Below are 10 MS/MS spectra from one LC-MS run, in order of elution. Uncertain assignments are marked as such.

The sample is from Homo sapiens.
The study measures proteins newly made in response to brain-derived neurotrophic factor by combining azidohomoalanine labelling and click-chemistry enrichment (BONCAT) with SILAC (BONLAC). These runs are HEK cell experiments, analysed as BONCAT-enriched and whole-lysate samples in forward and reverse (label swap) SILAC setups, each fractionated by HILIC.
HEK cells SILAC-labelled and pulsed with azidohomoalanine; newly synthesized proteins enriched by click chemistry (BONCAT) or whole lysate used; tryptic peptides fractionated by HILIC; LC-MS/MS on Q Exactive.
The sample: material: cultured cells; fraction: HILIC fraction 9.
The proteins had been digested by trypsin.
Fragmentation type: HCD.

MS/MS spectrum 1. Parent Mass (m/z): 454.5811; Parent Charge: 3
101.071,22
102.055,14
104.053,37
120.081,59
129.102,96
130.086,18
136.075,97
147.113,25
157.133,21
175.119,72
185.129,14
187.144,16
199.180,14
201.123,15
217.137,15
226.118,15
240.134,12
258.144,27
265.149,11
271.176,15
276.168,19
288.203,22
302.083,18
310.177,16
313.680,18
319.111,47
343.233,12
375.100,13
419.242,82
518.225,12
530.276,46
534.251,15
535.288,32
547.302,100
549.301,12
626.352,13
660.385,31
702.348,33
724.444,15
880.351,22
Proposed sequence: LAKEEMLQMIR
Confidence: very strong
Mods: none
Chemical formula: C58H104N16O17S2
Peak identities:
  175.12 y1
  288.20 y2
  419.24 y3
  547.30 y4
  660.39 y5
  185.13 b2
  702.35 b6
  271.18 y2-17
  530.28 y4-17
  157.13 a2
  518.23 internal KEEM
  101.07 immonium Q
  102.06 immonium E
  104.05 immonium M

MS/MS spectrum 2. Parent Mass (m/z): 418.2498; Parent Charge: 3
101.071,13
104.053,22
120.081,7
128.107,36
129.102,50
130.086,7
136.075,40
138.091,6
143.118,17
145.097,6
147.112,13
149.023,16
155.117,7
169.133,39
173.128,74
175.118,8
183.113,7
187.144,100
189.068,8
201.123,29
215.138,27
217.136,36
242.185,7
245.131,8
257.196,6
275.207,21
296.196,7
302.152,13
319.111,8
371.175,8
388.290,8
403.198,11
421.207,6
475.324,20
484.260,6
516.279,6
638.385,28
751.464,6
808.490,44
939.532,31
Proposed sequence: VTIMGIYSIKK
Confidence: very strong
Mods: none
Chemical formula: C58H101N13O15S
Peak identities:
  147.11 y1
  275.21 y2
  388.29 y3
  475.32 y4
  638.39 y5
  751.46 y6
  808.49 y7
  939.53 y8
  201.12 b2
  129.10 y1-18
  130.09 y1-17
  257.20 y2-18
  183.11 b2-18
  296.20 b3-18
  484.26 b5-18
  173.13 a2
  187.14 internal TI-28
  189.07 internal MG
  215.14 internal TI
  217.14 internal IM-28
  242.19 internal IK
  245.13 internal IM
  302.15 internal IMG
  403.20 internal TIMG
  421.21 internal GIYS
  104.05 immonium M
  136.08 immonium Y

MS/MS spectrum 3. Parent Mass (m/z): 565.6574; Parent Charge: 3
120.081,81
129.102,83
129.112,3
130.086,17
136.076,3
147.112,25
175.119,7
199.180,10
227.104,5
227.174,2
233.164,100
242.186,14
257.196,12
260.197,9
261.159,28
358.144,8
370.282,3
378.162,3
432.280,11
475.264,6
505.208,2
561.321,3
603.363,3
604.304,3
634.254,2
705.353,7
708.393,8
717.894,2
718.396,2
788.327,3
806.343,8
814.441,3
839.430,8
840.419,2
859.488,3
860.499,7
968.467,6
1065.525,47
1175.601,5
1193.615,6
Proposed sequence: FIIKKPEMFETAIK
Confidence: very strong
Mods: none
Chemical formula: C81H131N17O20S
Peak identities:
  147.11 y1
  260.20 y2
  432.28 y4
  561.32 y5
  708.39 y6
  839.43 y7
  968.47 y8
  1065.53 y9
  1193.62 y10
  717.89 y12^2+
  261.16 b2
  718.40 b12^2+
  129.10 y1-18
  130.09 y1-17
  242.19 y2-18
  1175.60 y10-18
  233.16 a2
  199.18 internal II-28
  227.10 internal PE
  227.17 internal II
  257.20 internal KK
  358.14 internal PEM
  370.28 internal IKK
  378.16 internal FET
  505.21 internal PEMF
  634.25 internal PEMFE
  120.08 immonium F

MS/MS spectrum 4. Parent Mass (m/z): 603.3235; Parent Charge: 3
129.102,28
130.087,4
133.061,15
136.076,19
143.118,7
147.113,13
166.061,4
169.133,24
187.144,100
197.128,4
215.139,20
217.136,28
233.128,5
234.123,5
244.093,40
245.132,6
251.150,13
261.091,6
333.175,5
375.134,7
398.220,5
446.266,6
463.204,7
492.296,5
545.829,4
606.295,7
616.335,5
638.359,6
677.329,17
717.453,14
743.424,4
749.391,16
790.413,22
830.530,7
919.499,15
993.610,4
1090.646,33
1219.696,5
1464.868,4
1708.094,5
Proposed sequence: TLDQMEPYLIELSKK
Confidence: very strong
Mods: none
Chemical formula: C81H134N18O26S
Peak identities:
  147.11 y1
  717.45 y6
  830.53 y7
  993.61 y8
  1090.65 y9
  545.83 y9^2+
  1219.70 y10
  215.14 b2
  129.10 y1-18
  130.09 y1-17
  197.13 b2-18
  187.14 a2
  244.09 internal DQ
  261.09 internal ME
  375.13 internal DQM
  616.34 internal PYLIE
  136.08 immonium Y

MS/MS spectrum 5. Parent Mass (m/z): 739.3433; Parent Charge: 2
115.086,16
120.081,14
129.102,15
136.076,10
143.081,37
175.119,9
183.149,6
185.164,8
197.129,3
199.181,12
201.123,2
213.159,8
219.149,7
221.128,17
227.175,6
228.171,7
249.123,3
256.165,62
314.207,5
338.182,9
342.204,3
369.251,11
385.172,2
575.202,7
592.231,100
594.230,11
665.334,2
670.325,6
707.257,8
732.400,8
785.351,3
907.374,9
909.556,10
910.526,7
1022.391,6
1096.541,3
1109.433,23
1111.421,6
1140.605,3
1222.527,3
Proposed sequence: [+43.0058]-VLISDSLDPC[+57.0215]C[+57.0215]R
Confidence: very strong
Mods: carbamylation on the N-terminus, carbamidomethylation on C10 and carbamidomethylation on C11
Chemical formula: C59H100N18O22S2
Peak identities:
  175.12 y1
  592.23 y4
  707.26 y5
  907.37 y7
  1109.43 y9
  1222.53 y10
  143.08 b1
  256.17 b2
  369.25 b3
  575.20 y4-17
  115.09 a1
  228.17 a2
  199.18 internal LI-28
  201.12 internal IS
  227.18 internal LI
  314.21 internal LIS

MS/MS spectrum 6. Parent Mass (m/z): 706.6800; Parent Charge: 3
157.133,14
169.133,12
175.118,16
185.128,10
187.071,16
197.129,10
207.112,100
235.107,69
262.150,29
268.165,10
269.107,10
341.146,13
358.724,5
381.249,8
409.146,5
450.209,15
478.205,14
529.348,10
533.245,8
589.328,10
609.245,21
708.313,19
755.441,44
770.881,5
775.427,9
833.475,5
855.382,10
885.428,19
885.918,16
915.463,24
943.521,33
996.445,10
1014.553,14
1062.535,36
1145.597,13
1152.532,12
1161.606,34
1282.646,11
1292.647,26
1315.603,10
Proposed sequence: SFIPDQHMVFC[+57.0215]PEQLLR as its M+1 isotope
Confidence: moderate
Other possibilities: SFIPDQ[+0.9840]HMVFC[+57.0215]PEQLLR [very weak]
Deamidation and a 13C precursor both add about 1 Da.
Peak identities, assuming the first:
  175.12 y1
  529.35 y4
  755.44 y6
  915.46 y7
  1062.54 y8
  1161.61 y9
  1292.65 y10
  885.43 y14^2+
  235.11 b2
  207.11 a2
  269.11 internal HM
  341.15 internal PDQ
  478.21 internal PDQH
  609.25 internal PDQHM
  708.31 internal PDQHMV

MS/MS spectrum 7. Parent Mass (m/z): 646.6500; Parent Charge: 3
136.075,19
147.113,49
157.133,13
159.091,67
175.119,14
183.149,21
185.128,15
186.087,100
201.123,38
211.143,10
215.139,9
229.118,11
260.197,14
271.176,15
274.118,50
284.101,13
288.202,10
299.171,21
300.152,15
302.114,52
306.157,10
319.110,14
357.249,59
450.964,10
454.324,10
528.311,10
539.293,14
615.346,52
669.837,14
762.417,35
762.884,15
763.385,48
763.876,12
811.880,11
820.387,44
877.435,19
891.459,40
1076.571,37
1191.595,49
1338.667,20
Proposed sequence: [+43.0058]-AAIDWFDGKEFSGNPIK
Confidence: very strong
Mods: carbamylation on the N-terminus
Chemical formula: C89H128N22O27
Peak identities:
  147.11 y1
  260.20 y2
  357.25 y3
  528.31 y5
  615.35 y6
  762.42 y7
  891.46 y8
  1076.57 y10
  1191.60 y11
  1338.67 y12
  669.84 y12^2+
  762.88 y13^2+
  820.39 y14^2+
  186.09 b2
  299.17 b3
  811.88 y14-17^2+
  271.18 a3
  157.13 internal AI-28
  183.15 internal PI-28
  185.13 internal AI
  201.12 internal ID-28
  211.14 internal PI
  229.12 internal ID
  274.12 internal DW-28
  302.11 internal DW
  159.09 immonium W

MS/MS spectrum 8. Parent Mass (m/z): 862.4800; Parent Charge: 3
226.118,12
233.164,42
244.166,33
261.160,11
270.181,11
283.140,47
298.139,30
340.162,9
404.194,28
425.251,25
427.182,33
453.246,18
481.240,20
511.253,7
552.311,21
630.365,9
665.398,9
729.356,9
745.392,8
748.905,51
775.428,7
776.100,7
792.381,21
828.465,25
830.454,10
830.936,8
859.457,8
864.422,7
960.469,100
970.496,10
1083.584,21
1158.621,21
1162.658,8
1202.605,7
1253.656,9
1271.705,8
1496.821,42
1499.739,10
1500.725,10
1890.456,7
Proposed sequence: FLPGQGLVLYPQIGDKLDIIC[+57.0215]PK as its M+1 isotope
Confidence: strong
Mods: carbamidomethylation on C21
Chemical formula: C121H194N28O32S
Peak identities:
  244.17 y2
  404.19 y3
  630.37 y5
  745.39 y6
  1158.62 y10
  1271.71 y11
  1496.82 y13
  748.91 y13^2+
  775.43 y21^3+
  261.16 b2
  1083.58 y9-18
  233.16 a2
  270.18 internal GLV
  283.14 internal PGQ
  340.16 internal PGQG
  453.25 internal PGQGL
  511.25 internal PQIGD
  552.31 internal PGQGLV

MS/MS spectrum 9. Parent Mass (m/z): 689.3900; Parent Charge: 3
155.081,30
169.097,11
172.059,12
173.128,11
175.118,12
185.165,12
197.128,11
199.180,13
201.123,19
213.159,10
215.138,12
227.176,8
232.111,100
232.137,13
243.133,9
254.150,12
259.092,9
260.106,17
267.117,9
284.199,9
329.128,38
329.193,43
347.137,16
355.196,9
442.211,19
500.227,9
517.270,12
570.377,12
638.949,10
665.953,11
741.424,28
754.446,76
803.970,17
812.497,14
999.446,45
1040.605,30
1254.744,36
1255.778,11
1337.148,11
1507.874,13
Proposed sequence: C[+57.0215]VSLVPGVTLDLIEKIPGR
Confidence: strong
Mods: carbamidomethylation on C1
Chemical formula: C92H160N24O27S
Peak identities:
  175.12 y1
  232.14 y2
  329.19 y3
  570.38 y5
  812.50 y7
  1040.61 y9
  1254.74 y11
  1507.87 y14
  754.45 y14^2+
  803.97 y15^2+
  260.11 b2
  347.14 b3
  329.13 b3-18
  442.21 b4-18
  232.11 a2
  155.08 internal PG
  173.13 internal SL-28
  185.17 internal LV-28
  197.13 internal VP
  199.18 internal LI-28
  201.12 internal SL
  213.16 internal LV
  215.14 internal TL
  227.18 internal LI
  243.13 internal IE
  254.15 internal VPG
  355.20 internal PGVT

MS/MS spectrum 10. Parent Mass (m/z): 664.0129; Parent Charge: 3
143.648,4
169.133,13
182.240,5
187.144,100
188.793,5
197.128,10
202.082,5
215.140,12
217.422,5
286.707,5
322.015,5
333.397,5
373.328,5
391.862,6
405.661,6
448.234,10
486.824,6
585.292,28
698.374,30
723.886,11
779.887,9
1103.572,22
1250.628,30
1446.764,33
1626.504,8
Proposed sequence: TLNSQPVFEYILHC[+57.0215]LR
Confidence: strong
Mods: carbamidomethylation on C14
Chemical formula: C90H140N24O25S
Peak identities:
  448.23 y3
  585.29 y4
  698.37 y5
  1103.57 y8
  1250.63 y9
  1446.76 y11
  723.89 y11^2+
  215.14 b2
  197.13 b2-18
  187.14 a2
  202.08 internal NS